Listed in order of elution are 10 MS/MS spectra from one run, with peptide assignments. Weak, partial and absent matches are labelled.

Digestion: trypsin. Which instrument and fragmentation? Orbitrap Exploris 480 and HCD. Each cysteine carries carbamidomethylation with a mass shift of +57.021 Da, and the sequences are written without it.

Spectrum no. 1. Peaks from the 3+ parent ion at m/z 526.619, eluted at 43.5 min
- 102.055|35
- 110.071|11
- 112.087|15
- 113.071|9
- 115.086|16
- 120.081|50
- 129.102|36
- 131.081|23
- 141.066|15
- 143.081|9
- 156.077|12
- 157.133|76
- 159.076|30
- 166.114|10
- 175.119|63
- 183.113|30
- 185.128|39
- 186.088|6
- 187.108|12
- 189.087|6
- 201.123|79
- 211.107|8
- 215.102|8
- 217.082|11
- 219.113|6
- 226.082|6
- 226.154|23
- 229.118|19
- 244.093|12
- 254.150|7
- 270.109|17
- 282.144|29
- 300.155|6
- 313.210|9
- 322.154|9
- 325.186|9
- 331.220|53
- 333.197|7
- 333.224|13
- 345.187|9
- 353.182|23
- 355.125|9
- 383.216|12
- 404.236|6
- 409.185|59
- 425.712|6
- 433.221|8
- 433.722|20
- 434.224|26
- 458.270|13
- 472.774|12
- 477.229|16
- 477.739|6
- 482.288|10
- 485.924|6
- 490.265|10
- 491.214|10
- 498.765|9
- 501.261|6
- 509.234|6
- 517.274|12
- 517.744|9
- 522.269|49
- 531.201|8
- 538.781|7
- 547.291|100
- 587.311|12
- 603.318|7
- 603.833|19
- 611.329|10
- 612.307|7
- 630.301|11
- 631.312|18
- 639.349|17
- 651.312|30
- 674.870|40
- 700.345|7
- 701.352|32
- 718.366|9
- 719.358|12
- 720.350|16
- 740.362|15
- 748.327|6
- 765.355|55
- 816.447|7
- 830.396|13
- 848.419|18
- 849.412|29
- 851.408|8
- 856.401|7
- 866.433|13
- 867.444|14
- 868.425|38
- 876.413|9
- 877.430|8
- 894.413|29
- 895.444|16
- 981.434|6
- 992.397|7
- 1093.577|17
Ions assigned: 102.055 a1 | 110.071 imm(H) | 112.087 imm(R-NH3) | 175.119 y1 | 201.123 a2 | 211.107 b2-H2O | 229.118 b2 | 282.144 b3-H2O | 300.155 b3 | 353.182 b4-H2O | 383.216 y3 | 425.712 y7-H2O++ | 482.288 y4 | 498.765 y8++ | 538.781 y9-NH3++ | 547.291 y9++ | 603.833 y10++ | 611.329 y5 | 639.349 y11++ | 674.870 y12++ | 740.362 y6 | 851.408 y7-NH3 | 868.425 y7 | 1093.577 y9
Peptide call: EVAALPKQEEVHAR with an M+1 precursor [0.99]
Formula: C68H113N21O22 | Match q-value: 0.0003

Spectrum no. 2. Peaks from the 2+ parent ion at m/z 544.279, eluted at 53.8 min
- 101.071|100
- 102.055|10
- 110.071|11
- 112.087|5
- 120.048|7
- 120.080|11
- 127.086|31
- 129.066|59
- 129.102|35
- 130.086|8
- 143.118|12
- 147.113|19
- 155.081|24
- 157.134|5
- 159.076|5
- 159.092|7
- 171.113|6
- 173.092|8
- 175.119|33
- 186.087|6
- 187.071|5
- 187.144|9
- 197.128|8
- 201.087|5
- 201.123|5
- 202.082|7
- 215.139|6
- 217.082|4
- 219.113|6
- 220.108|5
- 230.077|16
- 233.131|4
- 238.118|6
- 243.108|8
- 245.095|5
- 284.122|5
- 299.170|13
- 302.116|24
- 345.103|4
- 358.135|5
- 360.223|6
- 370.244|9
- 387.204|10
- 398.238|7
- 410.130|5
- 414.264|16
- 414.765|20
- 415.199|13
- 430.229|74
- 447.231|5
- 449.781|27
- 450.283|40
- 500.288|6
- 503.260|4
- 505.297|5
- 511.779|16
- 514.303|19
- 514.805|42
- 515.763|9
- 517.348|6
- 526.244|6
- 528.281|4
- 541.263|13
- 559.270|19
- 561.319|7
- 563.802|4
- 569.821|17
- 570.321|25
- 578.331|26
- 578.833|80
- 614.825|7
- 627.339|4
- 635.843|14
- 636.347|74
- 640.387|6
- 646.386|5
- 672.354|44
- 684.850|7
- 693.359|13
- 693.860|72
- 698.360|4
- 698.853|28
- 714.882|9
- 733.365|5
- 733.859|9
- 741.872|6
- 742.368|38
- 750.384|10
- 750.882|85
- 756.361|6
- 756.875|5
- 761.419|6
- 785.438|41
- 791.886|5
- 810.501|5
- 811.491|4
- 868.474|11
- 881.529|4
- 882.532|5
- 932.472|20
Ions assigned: 102.055 imm(E) | 127.086 a2 | 129.102 y1-H2O | 130.086 y1-NH3 | 147.113 y1 | 155.081 b2 | 238.118 b3-CH4SO | 284.122 internal EPG | 302.116 b3 | 387.204 a4 | 415.199 b4 | 430.229 y4 | 500.288 a5 | 511.779 parent-CH4SO++ | 528.281 b5 | 541.263 y5-H2O | 559.270 y5 | 672.354 y6 | 785.438 y7 | 868.474 y8-CH4SO | 932.472 y8
Peptide call: GPM(+15.99)IIEPGEK with an M+1 precursor [0.99]
Formula: C47H79N11O16S | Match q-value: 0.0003

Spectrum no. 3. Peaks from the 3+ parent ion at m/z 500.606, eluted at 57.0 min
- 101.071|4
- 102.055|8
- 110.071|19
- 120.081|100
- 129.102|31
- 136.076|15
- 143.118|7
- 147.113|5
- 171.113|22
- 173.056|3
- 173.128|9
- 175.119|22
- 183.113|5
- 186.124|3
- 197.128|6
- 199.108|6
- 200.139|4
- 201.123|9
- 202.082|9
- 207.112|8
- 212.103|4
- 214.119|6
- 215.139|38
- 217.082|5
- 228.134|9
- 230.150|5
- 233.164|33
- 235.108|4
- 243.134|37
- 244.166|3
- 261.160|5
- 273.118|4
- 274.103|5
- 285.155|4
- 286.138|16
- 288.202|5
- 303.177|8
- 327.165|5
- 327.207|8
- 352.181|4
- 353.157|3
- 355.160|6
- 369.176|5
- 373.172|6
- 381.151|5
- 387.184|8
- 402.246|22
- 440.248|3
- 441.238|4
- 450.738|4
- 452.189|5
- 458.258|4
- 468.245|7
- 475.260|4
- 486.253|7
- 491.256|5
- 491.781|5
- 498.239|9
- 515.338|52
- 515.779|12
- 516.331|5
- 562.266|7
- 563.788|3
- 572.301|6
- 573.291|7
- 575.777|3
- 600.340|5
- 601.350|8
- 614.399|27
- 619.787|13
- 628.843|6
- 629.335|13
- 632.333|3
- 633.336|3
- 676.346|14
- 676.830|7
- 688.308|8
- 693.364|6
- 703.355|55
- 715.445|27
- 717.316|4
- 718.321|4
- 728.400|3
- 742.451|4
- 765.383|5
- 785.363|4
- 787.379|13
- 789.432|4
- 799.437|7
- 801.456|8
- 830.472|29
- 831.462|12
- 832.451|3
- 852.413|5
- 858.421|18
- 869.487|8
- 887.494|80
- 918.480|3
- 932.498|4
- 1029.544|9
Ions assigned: 101.071 imm(Q) | 102.055 imm(E) | 175.119 y1 | 215.139 a2 | 243.134 b2 | 303.177 y2 | 352.181 y6++ | 475.260 y4 | 563.788 y10-NH3++ | 572.301 y10++ | 628.843 y11++ | 693.364 y12++ | 703.355 y6 | 932.498 y8 | 1029.544 y9
Peptide call: LEINPTKPMATQR with an M+1 precursor [0.99]
Formula: C64H111N19O20S | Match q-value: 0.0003

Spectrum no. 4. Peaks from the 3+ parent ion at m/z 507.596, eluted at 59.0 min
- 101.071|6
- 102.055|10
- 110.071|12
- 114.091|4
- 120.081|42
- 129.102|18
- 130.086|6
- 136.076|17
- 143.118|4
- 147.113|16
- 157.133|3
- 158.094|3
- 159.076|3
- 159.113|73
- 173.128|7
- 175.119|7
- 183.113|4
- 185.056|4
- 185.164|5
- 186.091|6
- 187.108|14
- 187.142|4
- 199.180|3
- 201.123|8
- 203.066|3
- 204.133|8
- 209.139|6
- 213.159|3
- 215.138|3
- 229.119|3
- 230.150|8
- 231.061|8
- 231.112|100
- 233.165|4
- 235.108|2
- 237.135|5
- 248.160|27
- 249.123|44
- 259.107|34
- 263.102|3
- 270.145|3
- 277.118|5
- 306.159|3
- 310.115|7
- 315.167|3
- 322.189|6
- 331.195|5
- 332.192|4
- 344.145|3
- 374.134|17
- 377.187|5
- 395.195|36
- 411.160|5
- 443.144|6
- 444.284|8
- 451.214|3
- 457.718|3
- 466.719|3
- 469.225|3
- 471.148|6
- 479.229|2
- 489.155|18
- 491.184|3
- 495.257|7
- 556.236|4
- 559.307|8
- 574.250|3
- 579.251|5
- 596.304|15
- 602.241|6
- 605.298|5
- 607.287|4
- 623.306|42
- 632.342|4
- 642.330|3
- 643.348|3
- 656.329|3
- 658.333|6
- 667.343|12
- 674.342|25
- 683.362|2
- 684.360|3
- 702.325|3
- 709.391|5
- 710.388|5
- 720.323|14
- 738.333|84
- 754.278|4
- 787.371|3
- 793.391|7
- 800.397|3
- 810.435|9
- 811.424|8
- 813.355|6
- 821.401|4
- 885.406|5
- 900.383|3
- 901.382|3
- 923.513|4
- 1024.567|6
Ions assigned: 101.071 imm(Q) | 110.071 imm(H) | 129.102 y1-H2O | 130.086 y1-NH3 | 136.076 imm(Y) | 147.113 y1 | 159.113 a2 | 187.108 b2 | 204.133 y2 | 310.115 internal DGH | 315.167 y3-NH3 | 332.192 y3 | 411.160 internal DGHT | 495.257 y4 | 579.251 b6-H2O | 596.304 y5 | 658.333 y12-H2O++ | 667.343 y12++ | 709.391 y6 | 710.388 y6 13C | 793.391 b8-H2O | 810.435 y7 | 923.513 y8 | 1024.567 y9
Peptide call: SVDGHTITLTYQGK with an M+1 precursor [0.99]
Formula: C66H106N18O23 | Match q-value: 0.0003

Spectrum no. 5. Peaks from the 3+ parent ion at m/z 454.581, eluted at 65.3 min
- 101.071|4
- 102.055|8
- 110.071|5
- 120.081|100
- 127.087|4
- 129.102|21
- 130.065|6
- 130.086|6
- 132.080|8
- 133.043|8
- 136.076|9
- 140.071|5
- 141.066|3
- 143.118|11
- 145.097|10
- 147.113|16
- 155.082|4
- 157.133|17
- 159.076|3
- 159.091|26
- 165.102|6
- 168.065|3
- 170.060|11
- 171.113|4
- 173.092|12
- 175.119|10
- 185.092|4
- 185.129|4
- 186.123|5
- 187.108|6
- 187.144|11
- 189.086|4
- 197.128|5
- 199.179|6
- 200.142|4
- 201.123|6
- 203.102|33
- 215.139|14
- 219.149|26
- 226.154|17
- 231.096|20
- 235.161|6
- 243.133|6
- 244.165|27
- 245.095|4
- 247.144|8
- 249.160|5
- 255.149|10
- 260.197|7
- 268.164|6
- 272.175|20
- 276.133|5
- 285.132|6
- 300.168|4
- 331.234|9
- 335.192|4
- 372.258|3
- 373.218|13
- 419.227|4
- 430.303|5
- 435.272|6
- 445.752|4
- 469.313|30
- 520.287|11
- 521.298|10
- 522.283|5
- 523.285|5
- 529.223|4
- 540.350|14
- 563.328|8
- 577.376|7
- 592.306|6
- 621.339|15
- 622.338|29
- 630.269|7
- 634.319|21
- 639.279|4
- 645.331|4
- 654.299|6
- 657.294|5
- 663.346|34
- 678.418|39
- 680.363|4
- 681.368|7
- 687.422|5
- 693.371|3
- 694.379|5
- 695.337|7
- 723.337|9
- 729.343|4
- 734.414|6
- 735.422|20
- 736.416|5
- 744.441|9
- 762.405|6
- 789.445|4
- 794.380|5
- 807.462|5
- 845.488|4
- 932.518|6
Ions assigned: 102.055 imm(E) | 120.081 imm(F) | 129.102 y1-H2O | 130.086 y1-NH3 | 147.113 y1 | 159.091 imm(W) | 226.154 y2-H2O | 235.161 y4++ | 244.165 y2 | 272.175 a2 | 276.133 internal GFA | 300.168 b2 | 372.258 y3 | 469.313 y4 | 522.283 y10-H2O++ | 540.350 y5 | 687.422 y6 | 744.441 y7 | 845.488 y8 | 932.518 y9
Peptide call: WLESTGFAPKPK with an M+1 precursor [0.99]
Formula: C65H97N15O17 | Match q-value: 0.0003

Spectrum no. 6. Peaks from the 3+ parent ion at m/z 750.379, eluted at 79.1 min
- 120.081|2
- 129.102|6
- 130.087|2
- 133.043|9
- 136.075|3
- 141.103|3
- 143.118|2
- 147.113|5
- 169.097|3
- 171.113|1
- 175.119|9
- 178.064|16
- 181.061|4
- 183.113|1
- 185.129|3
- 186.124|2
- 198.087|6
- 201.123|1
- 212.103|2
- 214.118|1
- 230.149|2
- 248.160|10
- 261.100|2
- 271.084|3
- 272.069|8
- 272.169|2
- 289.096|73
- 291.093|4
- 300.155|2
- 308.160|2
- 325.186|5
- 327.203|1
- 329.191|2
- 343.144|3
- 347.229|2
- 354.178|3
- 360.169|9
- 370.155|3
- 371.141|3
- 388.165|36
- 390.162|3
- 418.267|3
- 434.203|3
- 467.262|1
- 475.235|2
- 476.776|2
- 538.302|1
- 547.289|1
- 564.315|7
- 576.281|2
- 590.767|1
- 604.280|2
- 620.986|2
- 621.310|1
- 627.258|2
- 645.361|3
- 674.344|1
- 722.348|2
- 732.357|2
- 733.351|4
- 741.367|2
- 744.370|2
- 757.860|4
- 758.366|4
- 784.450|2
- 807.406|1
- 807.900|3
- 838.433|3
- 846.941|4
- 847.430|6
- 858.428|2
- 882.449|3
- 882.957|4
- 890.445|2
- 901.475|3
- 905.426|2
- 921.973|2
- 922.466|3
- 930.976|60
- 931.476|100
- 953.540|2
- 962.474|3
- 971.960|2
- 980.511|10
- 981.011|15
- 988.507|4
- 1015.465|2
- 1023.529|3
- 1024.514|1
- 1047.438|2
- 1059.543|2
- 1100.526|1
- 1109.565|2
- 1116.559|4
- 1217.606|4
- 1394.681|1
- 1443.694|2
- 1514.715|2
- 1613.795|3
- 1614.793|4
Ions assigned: 120.081 imm(F) | 129.102 y1-H2O | 130.087 y1-NH3 | 133.043 a1 | 141.103 internal PA-CO | 143.118 internal AV-CO | 147.113 y1 | 169.097 internal PA | 171.113 internal AV | 185.129 internal AL | 201.123 y4-NH3++ | 230.149 y2-H2O | 248.160 y2 | 261.100 a2 | 271.084 b2-H2O | 272.069 b2-NH3 | 289.096 b2 | 300.155 internal EAV | 325.186 internal QVP | 347.229 y3 | 354.178 internal PAGGA | 360.169 a3 | 370.155 b3-H2O | 371.141 b3-NH3 | 388.165 b3 | 418.267 y4 | 467.262 internal PAGGAL | 604.280 y11-NH3++ | 620.986 y19+++ | 744.370 parent-NH3+++ | 838.433 y8 | 846.941 y17++ | 882.449 y18++ | 882.957 y18++ 13C | 921.973 y19-H2O++ | 922.466 y19-NH3++ | 930.976 y19++ | 931.476 y19++ 13C | 980.511 y20++ | 981.011 y20++ 13C | 1024.514 b11 | 1109.565 y10 | 1394.681 y13
Peptide call: CQVPAGGALAVDRDGFSEAVTK with an M+1 precursor [0.99]
Formula: C95H154N28O33S | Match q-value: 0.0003

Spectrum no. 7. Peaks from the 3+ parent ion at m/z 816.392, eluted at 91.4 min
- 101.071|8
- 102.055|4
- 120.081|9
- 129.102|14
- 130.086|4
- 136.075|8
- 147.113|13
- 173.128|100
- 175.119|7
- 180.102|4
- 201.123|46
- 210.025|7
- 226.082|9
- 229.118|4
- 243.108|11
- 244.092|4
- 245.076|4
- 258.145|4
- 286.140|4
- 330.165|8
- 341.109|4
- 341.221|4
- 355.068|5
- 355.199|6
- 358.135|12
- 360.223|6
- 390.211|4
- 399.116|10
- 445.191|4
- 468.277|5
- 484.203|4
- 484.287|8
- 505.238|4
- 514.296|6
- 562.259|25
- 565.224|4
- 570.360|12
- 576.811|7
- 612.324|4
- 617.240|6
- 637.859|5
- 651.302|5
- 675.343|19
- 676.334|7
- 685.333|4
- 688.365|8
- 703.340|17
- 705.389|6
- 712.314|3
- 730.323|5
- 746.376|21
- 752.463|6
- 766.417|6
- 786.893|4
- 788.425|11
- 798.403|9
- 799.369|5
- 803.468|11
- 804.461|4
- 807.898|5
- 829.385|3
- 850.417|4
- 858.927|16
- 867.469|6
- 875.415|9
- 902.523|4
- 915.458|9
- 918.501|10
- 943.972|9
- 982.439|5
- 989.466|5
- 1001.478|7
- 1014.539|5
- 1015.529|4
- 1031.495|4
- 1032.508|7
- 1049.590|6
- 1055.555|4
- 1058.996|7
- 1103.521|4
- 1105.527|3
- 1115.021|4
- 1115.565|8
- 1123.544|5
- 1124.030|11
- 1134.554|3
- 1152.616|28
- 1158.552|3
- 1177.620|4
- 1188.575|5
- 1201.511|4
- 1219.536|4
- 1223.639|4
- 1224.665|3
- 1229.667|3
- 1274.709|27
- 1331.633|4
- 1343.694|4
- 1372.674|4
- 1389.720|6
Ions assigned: 102.055 imm(E) | 120.081 imm(F) | 129.102 y1-H2O | 130.086 y1-NH3 | 136.075 imm(Y) | 147.113 y1 | 173.128 a2 | 201.123 b2 | 229.118 internal VE | 244.092 internal GAD | 245.076 internal ED | 258.145 internal GLS | 286.140 internal N(+0.98)GL | 330.165 b3 | 360.223 y3 | 445.191 b4 | 570.360 y5 | 576.811 y11++ | 612.324 y12++ | 617.240 b6 | 712.314 b7-H2O | 730.323 b7 | 786.893 y15++ | 804.461 y7 | 858.927 y17++ | 915.458 y18++ | 918.501 y9 | 943.972 y19++ | 1001.478 y20++ | 1055.555 y10 | 1058.996 y21++ | 1152.616 y11 | 1223.639 y12
Peptide call: TVEDN(+0.98)GLSGADYAPHGGSFPINVK with an M+1 precursor [0.90]
Formula: C107H160N28O38

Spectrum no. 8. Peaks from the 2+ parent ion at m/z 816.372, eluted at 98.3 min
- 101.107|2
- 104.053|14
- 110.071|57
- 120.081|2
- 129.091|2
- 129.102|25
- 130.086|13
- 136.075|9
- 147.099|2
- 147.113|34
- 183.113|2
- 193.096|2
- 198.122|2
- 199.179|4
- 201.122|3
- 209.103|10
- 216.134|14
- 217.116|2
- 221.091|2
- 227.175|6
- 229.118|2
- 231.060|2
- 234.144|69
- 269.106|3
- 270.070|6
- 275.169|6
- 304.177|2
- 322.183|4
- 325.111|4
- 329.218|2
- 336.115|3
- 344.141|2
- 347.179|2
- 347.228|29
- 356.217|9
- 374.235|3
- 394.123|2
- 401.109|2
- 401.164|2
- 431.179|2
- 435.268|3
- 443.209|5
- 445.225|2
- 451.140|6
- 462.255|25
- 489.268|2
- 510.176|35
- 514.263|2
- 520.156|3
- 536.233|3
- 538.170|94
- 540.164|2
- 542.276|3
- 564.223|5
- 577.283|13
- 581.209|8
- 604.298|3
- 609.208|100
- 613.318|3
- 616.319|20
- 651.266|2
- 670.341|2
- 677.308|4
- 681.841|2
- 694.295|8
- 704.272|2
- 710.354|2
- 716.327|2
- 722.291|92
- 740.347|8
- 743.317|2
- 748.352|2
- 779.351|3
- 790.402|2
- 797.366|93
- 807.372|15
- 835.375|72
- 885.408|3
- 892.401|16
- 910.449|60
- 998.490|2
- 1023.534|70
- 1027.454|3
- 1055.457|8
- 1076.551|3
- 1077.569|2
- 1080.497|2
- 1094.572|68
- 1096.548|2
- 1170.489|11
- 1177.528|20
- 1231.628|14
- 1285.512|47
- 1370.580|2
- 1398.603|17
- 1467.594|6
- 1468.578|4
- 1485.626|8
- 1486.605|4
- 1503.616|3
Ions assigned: 101.107 imm(K) | 104.053 imm(M) | 110.071 imm(H) | 129.102 y1-H2O | 130.086 y1-NH3 | 136.075 imm(Y) | 147.113 y1 | 183.113 internal LS-H2O | 193.096 internal GY-CO | 199.179 internal LI-CO | 201.122 internal LS | 209.103 internal HA | 216.134 y2-H2O | 217.116 y2-NH3 | 221.091 internal GY | 227.175 internal LI | 229.118 internal DL | 231.060 internal DD | 234.144 y2 | 269.106 internal MH | 270.070 b3 | 329.218 y3-H2O | 336.115 internal GYD | 347.228 y3 | 394.123 internal YDD | 401.109 b4 | 431.179 internal DDLS | 435.268 internal HALI | 445.225 y4-NH3 | 462.255 y4 | 510.176 a5 | 520.156 b5-H2O | 538.170 b5 | 577.283 y5 | 581.209 a6 | 609.208 b6 | 616.319 y11++ | 681.841 y12++ | 694.295 a7 | 710.354 y13++ | 722.291 b7 | 740.347 y6 | 743.317 b14++ | 779.351 y7-H2O | 797.366 y7 | 807.372 parent-H2O++ | 835.375 b8 | 892.401 b9 | 910.449 y8 | 1023.534 y9 | 1055.457 b10 | 1076.551 y10-H2O | 1094.572 y10 | 1170.489 b11 | 1231.628 y11 | 1285.512 b12 | 1398.603 b13 | 1485.626 b14
Peptide call: DN(-17.03)GMHALIGYDDLSK [0.75] / other [0.25]

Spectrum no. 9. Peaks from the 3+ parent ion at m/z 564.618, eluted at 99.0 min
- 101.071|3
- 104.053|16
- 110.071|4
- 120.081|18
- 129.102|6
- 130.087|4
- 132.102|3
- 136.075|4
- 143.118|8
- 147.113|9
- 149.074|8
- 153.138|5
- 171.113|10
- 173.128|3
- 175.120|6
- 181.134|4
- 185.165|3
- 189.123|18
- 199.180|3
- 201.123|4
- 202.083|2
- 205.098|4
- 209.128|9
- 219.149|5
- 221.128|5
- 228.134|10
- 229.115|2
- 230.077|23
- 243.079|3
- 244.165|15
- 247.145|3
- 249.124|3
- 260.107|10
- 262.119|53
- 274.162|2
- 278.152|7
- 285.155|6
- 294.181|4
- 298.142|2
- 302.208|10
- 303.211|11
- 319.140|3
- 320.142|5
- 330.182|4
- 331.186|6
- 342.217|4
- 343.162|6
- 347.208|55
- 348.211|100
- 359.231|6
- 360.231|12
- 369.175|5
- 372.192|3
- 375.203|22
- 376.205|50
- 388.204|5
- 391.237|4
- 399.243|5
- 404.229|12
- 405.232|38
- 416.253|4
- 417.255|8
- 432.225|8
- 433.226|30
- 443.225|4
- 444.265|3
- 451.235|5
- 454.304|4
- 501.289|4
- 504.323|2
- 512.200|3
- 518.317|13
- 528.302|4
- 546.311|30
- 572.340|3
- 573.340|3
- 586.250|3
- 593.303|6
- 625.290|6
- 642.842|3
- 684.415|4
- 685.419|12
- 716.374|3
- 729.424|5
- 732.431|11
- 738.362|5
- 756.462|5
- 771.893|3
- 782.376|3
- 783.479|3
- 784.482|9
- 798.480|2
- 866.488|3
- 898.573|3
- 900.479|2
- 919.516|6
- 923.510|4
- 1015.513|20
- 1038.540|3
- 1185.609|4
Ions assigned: 101.071 imm(Q) | 104.053 imm(M) | 110.071 imm(H) | 120.081 imm(F) | 175.120 y1 | 243.079 b2-NH3 | 260.107 b2 | 593.303 y10++ | 642.842 y11++ | 716.374 y12++ | 729.424 y6 | 771.893 y13-NH3++ | 866.488 y7 | 923.510 y8 | 1038.540 y9 | 1185.609 y10
Peptide call: MQFVFDGHNDVLLR with an M+1 precursor [0.90]
Formula: C76H115N21O21S | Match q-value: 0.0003

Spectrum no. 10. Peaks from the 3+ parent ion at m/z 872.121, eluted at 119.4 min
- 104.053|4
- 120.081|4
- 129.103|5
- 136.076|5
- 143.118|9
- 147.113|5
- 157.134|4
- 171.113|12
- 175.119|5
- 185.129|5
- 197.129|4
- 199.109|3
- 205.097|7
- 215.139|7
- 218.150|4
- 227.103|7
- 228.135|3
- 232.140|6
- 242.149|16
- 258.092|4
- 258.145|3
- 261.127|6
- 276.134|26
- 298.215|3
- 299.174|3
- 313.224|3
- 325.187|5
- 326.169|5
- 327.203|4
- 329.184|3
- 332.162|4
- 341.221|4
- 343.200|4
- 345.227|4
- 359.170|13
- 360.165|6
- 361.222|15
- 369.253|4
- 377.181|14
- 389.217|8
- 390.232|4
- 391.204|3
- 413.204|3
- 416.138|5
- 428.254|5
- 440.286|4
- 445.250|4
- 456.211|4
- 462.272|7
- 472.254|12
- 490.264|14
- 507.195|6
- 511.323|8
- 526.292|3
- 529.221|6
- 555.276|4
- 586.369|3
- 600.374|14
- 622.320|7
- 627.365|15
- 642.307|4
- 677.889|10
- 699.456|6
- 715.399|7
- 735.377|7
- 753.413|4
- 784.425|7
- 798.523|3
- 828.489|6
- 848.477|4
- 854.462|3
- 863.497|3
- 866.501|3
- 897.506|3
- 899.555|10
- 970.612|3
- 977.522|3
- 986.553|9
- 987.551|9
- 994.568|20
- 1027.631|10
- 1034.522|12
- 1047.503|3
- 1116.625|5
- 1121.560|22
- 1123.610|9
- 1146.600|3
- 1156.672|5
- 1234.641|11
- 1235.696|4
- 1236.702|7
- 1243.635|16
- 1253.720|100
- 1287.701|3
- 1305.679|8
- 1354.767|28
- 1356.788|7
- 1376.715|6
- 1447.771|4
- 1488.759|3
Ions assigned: 104.053 imm(M) | 129.103 y1-H2O | 143.118 a2 | 147.113 y1 | 171.113 b2 | 218.150 y2 | 242.149 b3 | 313.224 a4 | 341.221 b4 | 390.232 y4 | 428.254 b5 | 600.374 y6 | 622.320 y12++ | 715.399 y7 | 753.413 b8 | 828.489 y8 | 848.477 b9-H2O | 866.501 b9 | 986.553 y10 | 987.551 y10 13C | 1146.600 y11 | 1243.635 y12
Peptide call: AVAVSPEVILM(+15.99)DEPCSALDPIATAK with an M+1 precursor [0.90]
Formula: C113H189N27O39S2 | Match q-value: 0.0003